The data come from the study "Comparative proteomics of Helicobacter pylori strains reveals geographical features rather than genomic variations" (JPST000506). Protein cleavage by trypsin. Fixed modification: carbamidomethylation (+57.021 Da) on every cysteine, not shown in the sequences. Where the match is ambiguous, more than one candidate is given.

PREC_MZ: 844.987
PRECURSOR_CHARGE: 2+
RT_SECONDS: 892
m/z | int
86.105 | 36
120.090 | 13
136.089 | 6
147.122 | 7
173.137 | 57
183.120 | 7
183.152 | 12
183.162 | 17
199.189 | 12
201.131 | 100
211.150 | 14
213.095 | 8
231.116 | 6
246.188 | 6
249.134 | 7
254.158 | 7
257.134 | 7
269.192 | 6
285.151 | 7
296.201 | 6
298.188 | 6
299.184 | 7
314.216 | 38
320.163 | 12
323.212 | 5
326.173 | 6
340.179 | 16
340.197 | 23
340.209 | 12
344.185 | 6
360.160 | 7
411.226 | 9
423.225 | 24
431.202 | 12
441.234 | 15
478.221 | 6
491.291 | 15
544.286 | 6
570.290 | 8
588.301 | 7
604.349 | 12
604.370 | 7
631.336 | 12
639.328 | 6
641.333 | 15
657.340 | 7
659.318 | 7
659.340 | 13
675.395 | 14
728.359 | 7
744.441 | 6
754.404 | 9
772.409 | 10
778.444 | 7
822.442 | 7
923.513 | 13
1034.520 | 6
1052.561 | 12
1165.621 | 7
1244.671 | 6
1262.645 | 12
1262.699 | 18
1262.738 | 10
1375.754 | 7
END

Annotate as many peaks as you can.
246.188 = y2, 491.291 = y5, 604.370 = y6, 675.395 = y7, 822.442 = y8, 923.513 = y9, 1052.561 = y10, 1165.621 = y11, 1262.699 = y12, 1375.754 = y13, 201.131 = b2, 314.216 = b3, 1034.520 = y10-H2O, 1244.671 = y12-H2O, 183.120 = b2-H2O, 296.201 = b3-H2O, 320.163 = internal TFA, 326.173 = internal LET-H2O, 344.185 = internal LET, 441.234 = internal PLET, 588.301 = internal PLETF, 659.340 = internal PLETFA

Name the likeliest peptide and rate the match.
* SIIIPLETFALSASVK (near certain)